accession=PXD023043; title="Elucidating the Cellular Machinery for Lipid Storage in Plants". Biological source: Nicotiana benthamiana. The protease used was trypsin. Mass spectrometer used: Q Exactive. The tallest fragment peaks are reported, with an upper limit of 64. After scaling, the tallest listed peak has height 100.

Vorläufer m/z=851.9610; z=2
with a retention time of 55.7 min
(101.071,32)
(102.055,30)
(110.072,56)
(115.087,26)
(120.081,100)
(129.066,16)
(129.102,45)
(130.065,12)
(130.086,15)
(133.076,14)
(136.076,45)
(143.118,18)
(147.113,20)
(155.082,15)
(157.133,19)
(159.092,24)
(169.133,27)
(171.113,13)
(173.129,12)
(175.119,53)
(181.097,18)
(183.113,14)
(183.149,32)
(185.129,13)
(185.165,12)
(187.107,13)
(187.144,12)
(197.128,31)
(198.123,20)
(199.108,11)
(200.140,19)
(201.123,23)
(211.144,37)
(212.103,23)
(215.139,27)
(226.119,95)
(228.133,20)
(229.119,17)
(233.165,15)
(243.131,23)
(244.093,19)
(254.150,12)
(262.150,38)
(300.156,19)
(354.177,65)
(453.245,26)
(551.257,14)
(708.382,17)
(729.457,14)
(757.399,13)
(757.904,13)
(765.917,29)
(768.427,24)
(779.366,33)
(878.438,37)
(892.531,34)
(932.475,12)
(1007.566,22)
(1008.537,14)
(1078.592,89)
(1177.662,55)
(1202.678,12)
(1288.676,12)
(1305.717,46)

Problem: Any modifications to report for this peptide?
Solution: No, nothing to report.

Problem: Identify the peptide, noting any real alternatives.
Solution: ATPQQVADYTLNLLR (prob. 99%)

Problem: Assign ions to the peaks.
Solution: immonium Q (101.071), immonium Y (136.076), b2-H2O (155.082), y1 (175.119), int PQQ (354.177), int PQQV (453.245), y12-H2O²⁺ (708.382), y6 (729.457), y13-NH3²⁺ (757.399), y13-NH3²⁺+i (757.904), y13²⁺ (765.917), y7 (892.531), y8 (1007.566), y9 (1078.592), y10 (1177.662), y11-NH3 (1288.676), y11 (1305.717)

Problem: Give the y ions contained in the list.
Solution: y1, y6, y7, y8, y9, y10, y11 and y13.